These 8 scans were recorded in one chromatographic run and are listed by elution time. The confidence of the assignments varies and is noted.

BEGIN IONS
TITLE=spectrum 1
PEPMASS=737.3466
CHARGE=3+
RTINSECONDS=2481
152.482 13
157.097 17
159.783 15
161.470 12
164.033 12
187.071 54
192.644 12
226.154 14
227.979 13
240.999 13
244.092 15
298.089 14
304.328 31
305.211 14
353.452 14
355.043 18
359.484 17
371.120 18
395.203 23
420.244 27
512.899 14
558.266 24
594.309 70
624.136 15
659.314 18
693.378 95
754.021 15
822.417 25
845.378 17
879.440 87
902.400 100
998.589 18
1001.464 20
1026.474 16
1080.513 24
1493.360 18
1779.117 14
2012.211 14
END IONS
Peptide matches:
1. ASVHYTGEGVESNGEVSSSSVK (prob. 99%)
Modifications: none
Formula: C91H144N26O38
Calculated mass: 2209.0135 Da
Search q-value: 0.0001
Marked peaks: 157.097 is internal GV, 187.071 is internal GE, 244.092 is internal GEG, 395.203 is b4, 420.244 is y4, 558.266 is b5, 594.309 is y6, 659.314 is b6, 693.378 is y7, 822.417 is y8, 845.378 is b8, 879.440 is y9, 902.400 is b9, 1001.464 is b10, 1026.474 is y20(2+), 1080.513 is y11

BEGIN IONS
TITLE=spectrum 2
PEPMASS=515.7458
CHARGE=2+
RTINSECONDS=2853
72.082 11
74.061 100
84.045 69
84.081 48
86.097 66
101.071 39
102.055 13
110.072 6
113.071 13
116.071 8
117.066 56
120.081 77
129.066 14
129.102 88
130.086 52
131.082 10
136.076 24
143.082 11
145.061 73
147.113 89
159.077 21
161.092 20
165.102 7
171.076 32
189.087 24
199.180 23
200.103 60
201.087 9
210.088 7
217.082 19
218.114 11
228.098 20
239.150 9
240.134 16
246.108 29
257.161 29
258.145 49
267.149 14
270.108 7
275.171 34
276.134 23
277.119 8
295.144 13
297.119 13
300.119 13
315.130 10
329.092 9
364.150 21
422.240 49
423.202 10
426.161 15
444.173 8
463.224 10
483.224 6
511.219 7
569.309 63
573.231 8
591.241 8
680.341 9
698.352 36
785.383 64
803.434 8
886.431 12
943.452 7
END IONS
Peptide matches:
1. SGTSEFFQK (prob. 99%)
Modifications: none
Formula: C46H67N11O16
Calculated mass: 1029.4767 Da
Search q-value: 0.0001
Marked peaks: 74.061 is immonium T, 84.045 is immonium E-H2O, 84.081 is immonium K-NH3, 101.071 is immonium Q, 102.055 is immonium E, 117.066 is a2, 120.081 is immonium F, 129.102 is y1-H2O, 130.086 is y1-NH3, 131.082 is internal GT-CO, 145.061 is b2, 147.113 is y1, 159.077 is internal GT, 161.092 is internal TS-CO, 171.076 is internal TS-H2O, 189.087 is internal TS, 217.082 is internal SE, 218.114 is a3, 228.098 is b3-H2O, 246.108 is b3, 257.161 is y2-H2O, 258.145 is y2-NH3, 267.149 is internal FF-CO, 275.171 is y2, 276.134 is internal FQ, 277.119 is internal EF, 295.144 is internal FF, 315.130 is b4-H2O, 364.150 is internal SEF, 422.240 is y3, 423.202 is internal FFQ, 444.173 is b5-H2O, 463.224 is y8-H2O(2+), 511.219 is internal SEFF, 569.309 is y4, 591.241 is b6-H2O, 680.341 is y5-H2O, 698.352 is y5, 785.383 is y6, 886.431 is y7, 943.452 is y8

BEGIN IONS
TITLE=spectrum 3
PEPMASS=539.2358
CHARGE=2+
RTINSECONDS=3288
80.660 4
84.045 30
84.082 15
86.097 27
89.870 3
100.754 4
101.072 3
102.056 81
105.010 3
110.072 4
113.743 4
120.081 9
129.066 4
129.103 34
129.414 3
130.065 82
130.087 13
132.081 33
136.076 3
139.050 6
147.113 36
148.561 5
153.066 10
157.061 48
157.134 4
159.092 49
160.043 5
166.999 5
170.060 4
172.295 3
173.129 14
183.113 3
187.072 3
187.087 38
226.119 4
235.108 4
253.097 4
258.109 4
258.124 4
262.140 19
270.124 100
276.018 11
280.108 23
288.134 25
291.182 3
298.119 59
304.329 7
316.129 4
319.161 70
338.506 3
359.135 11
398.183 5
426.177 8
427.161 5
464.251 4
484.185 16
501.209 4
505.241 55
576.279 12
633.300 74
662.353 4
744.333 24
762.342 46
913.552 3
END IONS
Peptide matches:
1. EWEGAWGDK (prob. 99%)
Modifications: none
Formula: C49H64N12O16
Calculated mass: 1076.4563 Da
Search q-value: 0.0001
Marked peaks: 84.045 is immonium E-H2O, 84.082 is immonium K-NH3, 101.072 is internal GA-CO, 102.056 is a1, 129.066 is internal GA, 129.103 is y1-H2O, 130.087 is y1-NH3, 147.113 is y1, 159.092 is immonium W, 187.072 is internal EG, 258.109 is internal EGA, 258.124 is internal AW, 262.140 is y2, 288.134 is a2, 298.119 is b2-H2O, 316.129 is b2, 319.161 is y3, 359.135 is internal WGD, 427.161 is b3-H2O, 484.185 is b4-H2O, 505.241 is y4, 576.279 is y5, 633.300 is y6, 744.333 is y7-H2O, 762.342 is y7

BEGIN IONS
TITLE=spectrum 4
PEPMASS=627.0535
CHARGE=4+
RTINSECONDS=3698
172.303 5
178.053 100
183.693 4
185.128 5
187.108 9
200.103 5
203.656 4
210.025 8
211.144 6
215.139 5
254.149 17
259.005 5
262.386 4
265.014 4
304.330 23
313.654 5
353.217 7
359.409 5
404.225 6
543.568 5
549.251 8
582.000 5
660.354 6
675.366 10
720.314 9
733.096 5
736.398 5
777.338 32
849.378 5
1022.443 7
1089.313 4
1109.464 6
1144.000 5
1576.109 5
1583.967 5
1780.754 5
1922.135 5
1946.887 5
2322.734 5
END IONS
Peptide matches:
1. LASVPTGGAVMAGAAAASSSAGGGGGSEEK (prob. 60%)
Marked peaks: 185.128 is b2, 200.103 is internal AGA, 254.149 is b3-H2O, 353.217 is b4-H2O, 549.251 is y5, 720.314 is y8, 736.398 is b9-H2O, 777.338 is y9, 1022.443 is y12, 1109.464 is y13

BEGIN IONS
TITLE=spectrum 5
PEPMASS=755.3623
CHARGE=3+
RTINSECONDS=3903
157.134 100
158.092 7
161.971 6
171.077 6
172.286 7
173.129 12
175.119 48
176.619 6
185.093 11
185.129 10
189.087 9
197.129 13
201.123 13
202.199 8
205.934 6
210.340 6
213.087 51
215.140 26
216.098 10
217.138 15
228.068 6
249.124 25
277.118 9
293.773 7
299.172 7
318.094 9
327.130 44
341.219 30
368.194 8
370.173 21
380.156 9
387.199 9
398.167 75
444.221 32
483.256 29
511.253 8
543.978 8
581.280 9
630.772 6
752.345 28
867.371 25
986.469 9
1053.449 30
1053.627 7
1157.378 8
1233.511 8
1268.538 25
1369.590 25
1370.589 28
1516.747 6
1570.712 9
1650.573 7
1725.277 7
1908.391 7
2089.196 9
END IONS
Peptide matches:
1. AIPDNAITVTSQWDGNHGPDR (prob. 99%)
Modifications: none
Formula: C96H146N30O34
Calculated mass: 2263.0618 Da
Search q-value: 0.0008
Marked peaks: 157.134 is a2, 158.092 is y1-NH3, 175.119 is y1, 185.129 is b2, 299.172 is internal NAI, 327.130 is internal PDN, 370.173 is y3-NH3, 387.199 is y3, 398.167 is internal PDNA, 444.221 is y4, 483.256 is a5, 511.253 is b5, 581.280 is y5, 752.345 is y7, 867.371 is y8, 1053.449 is y9, 1268.538 is y11, 1369.590 is y12, 1370.589 is y12 13C

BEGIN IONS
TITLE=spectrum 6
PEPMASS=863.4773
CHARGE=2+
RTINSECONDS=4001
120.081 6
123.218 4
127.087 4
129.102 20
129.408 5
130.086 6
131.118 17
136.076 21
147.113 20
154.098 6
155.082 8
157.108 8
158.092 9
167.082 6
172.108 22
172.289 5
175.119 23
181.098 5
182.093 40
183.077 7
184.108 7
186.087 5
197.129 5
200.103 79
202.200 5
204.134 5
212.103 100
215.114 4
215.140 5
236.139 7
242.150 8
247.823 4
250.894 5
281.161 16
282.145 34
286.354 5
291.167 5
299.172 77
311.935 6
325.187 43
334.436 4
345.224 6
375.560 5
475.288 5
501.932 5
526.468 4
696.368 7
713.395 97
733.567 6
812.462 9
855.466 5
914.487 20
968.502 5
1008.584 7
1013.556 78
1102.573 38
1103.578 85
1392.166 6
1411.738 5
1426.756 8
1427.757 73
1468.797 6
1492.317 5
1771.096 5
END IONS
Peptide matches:
1. RTGAIVDVPVGQGMLGR (prob. 90%)
Modifications: none
Formula: C73H128N24O22S
Calculated mass: 1724.9356 Da
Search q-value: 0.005
Marked peaks: 157.108 is y1-H2O, 158.092 is y1-NH3, 175.119 is y1, 215.114 is y2-NH3, 242.150 is internal GAI, 345.224 is y3, 696.368 is b7-NH3, 713.395 is b7, 812.462 is b8, 914.487 is y9, 1008.584 is b10, 1013.556 is y10, 1468.797 is y15

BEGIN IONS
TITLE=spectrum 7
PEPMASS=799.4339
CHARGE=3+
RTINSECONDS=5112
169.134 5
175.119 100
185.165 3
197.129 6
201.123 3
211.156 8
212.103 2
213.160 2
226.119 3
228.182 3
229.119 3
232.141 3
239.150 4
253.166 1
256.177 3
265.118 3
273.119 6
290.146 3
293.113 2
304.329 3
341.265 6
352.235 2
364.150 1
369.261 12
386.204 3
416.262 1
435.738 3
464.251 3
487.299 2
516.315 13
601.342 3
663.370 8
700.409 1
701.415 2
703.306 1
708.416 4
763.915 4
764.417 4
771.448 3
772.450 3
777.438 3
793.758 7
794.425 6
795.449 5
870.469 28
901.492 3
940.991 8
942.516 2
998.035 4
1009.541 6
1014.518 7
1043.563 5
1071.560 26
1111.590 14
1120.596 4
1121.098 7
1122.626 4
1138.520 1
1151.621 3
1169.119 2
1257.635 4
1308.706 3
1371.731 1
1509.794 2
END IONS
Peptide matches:
1. RVLPGGQSFEWLRPQELLDR (prob. 99%)
Modifications: none
Formula: C108H170N32O30
Calculated mass: 2395.2761 Da
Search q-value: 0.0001
Marked peaks: 175.119 is y1, 185.165 is internal VL-CO, 201.123 is internal LD-CO, 212.103 is internal PGG, 213.160 is internal VL, 226.119 is internal PQ, 228.182 is a2, 229.119 is internal LD, 239.150 is b2-NH3, 253.166 is b5-H2O(2+), 256.177 is b2, 273.119 is y2-NH3, 290.146 is y2, 341.265 is a3, 352.235 is b3-NH3, 364.150 is internal SFE, 369.261 is b3, 386.204 is y3-NH3, 435.738 is y7(2+), 516.315 is y4, 663.370 is y10(2+), 708.416 is b7, 763.915 is b13(2+), 764.417 is b13(2+) 13C, 777.438 is b8-H2O, 793.758 is parent-NH3(3+), 795.449 is b8, 870.469 is y7, 940.991 is b16(2+), 942.516 is b9, 1009.541 is y8-NH3, 1014.518 is y17(2+), 1043.563 is a10, 1071.560 is b10, 1111.590 is b19(2+), 1120.596 is y19(2+), 1121.098 is y19(2+) 13C, 1122.626 is y9-NH3, 1257.635 is b11, 1308.706 is y10-NH3, 1509.794 is b13-NH3

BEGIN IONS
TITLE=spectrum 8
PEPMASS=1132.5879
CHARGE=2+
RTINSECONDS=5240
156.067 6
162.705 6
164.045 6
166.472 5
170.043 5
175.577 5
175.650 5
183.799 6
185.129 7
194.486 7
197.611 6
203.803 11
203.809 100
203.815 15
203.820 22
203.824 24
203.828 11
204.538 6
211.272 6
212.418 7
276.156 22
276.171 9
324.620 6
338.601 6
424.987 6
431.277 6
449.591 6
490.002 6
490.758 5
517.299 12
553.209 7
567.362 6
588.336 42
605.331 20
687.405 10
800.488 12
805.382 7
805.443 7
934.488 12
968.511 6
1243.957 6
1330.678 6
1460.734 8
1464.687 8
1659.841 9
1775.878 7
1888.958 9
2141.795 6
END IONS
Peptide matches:
1. KFTIDSLETENADLVAQIEK (prob. 90%)
Modifications: none
Formula: C99H162N24O36
Calculated mass: 2263.1584 Da
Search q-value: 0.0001
Marked peaks: 276.156 is y2, 276.171 is b2, 517.299 is y4, 588.336 is y5, 605.331 is b5, 687.405 is y6, 800.488 is y7, 805.443 is b7, 934.488 is b8, 1330.678 is y12, 1464.687 is b13, 1659.841 is y15

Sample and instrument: The sample was digested using trypsin. Data were collected on Q Exactive.